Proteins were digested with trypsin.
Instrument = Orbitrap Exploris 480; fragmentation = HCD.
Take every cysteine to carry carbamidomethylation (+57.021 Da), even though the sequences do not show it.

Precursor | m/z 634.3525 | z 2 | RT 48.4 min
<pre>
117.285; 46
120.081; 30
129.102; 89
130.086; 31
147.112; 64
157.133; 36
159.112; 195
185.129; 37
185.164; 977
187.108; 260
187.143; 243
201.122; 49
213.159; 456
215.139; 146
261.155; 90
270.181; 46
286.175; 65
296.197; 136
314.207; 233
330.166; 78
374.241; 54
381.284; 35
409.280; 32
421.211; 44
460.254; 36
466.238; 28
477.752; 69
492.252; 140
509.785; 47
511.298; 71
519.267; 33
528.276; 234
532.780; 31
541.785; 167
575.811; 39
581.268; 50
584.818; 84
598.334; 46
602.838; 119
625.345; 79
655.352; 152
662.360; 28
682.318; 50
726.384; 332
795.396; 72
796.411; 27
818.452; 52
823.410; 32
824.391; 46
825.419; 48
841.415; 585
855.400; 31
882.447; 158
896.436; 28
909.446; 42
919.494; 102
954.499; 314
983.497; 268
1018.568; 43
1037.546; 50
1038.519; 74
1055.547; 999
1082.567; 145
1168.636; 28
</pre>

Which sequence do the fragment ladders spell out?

Given a precursor m/z of 634.3525 and a charge of 2+, the neutral mass equals 1266.690 Da.

y ions: C-terminus first, starting mass water plus a proton (19.018):
y1 147.112: +128.094 = K
y2 261.155: +114.043 = N
y3 374.241: +113.086 = L/I
y4 511.298: +137.057 = H
y5 598.334: +87.036 = S
y6 655.352: +57.018 = G
y7 726.384: +71.032 = A
y8 841.415: +115.031 = D
y9 954.499: +113.084 = L/I
y10 1055.547: +101.048 = T
y11 1168.636: +113.089 = L/I
MH+ - last y ion: 99.06 = V

From a start of one proton (1.007), the b ions read from the N-terminal end:
b2 213.159: +212.152 = possibly L/I + V
b3 314.207: +101.048 = T

Match = VITLDAGSHLNK, mass (calc.) = 1266.693 Da. Note that the steps do not separate L from I.

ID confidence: confident, 99%
Ion assignments:
- 129.10: y1-H2O
- 130.09: y1-NH3
- 147.11: y1
- 185.16: a2
- 187.14: internal-IT-CO
- 213.16: b2
- 215.14: internal-IT
- 261.16: y2
- 296.20: b3-H2O
- 314.21: b3
- 330.17: internal-TLD
- 374.24: y3
- 409.28: b4-H2O
- 421.21: y8++
- 477.75: y9++
- 511.30: y4
- 519.27: y10-H2O++
- 528.28: y10++
- 575.81: y11-H2O++
- 584.82: y11++
- 598.33: y5
- 625.35: precursor-H2O++
- 655.35: y6
- 726.38: y7
- 823.41: y8-H2O
- 824.39: y8-NH3
- 841.42: y8
- 954.50: y9
- 1038.52: y10-NH3
- 1055.55: y10
- 1168.64: y11
Likely also present: SVVTGVEM[Oxidation]FRK, charge 2, m/z 634.83; its peaks: b2 187.11, b3 286.18, y7 882.45, y8 983.50, y9 1082.57